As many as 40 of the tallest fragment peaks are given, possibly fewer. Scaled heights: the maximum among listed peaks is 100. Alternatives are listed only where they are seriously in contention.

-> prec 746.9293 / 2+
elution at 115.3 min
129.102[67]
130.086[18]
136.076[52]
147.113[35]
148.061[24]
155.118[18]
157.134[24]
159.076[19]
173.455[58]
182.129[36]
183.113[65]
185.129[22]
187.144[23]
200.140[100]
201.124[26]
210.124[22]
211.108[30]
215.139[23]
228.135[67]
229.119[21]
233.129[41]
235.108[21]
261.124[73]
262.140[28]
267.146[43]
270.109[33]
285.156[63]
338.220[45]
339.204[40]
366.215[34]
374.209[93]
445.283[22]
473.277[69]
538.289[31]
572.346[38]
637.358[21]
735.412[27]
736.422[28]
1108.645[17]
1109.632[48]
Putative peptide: QVGVPYIVVYLN[+0.9840]K, probability 99%
Modified residues: deamidation on N12
Elemental formula: C72H113N15O19
Theoretical neutral mass: 1491.8337 Da
Precursor error: +6.9 ppm
Matched intensity: 58%
Source protein: Elongation factor Tu (tuf, Q8R603)
Species: Fusobacterium nucleatum
Order not fixed by the main ion series: Q1-V2, P5-I7, Y10-L11
Annotated peaks:
  200.140 a2
  374.209 int PYI
  473.277 int VPYI
  228.135 b2
  129.102 y1-H2O
  285.156 b3
  136.076 imm. Y
  1109.632 y9
  267.146 b3-H2O
  572.346 int PYIVV
  147.113 y1
  366.215 b4-H2O
  538.289 y4
  211.108 b2-NH3
  262.140 y2
  736.422 y6
  735.412 int PYIVVY
  210.124 b2-H2O
  637.358 y5
  130.086 y1-NH3

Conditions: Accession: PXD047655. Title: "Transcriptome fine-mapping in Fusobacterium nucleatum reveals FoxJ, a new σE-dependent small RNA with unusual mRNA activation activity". This one is from Fusobacterium nucleatum subsp. nucleatum ATCC 23726. Experimental condition: strain: ATCC 23726; material: cells; genome: NZ_CP028109.1. Protein digestion was performed with trypsin. Run on Orbitrap Fusion, fragmented with HCD.